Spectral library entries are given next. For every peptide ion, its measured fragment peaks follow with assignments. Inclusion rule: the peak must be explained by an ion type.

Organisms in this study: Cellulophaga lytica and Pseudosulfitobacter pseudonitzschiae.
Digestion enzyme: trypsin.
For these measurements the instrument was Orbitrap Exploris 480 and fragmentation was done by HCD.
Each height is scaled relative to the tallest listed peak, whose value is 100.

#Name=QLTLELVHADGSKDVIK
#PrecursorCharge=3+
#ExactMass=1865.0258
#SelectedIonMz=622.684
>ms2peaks
110.071 (29) "imm(H)" / 129.102 (37) "y1-H2O" / 130.086 (19) "y1-NH3" /
147.113 (44) "y1" / 214.155 (40) "a2" / 224.139 (13) "b2-H2O" /
225.124 (18) "b2-NH3" / 242.150 (12) "b2" / 260.197 (14) "y2" /
326.172 (23) "b3-NH3" / 458.767 (12) "b8-H2O 2+" / 535.286 (58) "y10 2+" /
584.820 (23) "y11 2+" / 616.680 (100) "prec-H2O 3+" / 641.363 (42) "y12 2+" /
680.399 (14) "b6-H2O" / 696.878 (26) "b13 2+" / 705.883 (77) "y13 2+" /
745.388 (14) "b14-H2O 2+" / 746.443 (16) "y7" / 762.426 (45) "y14 2+" /
779.467 (17) "b7-H2O" / 812.950 (76) "y15 2+" / 861.470 (25) "y8" /
932.505 (42) "y9" / 1069.566 (32) "y10"
Confidence in the match: confident, 99%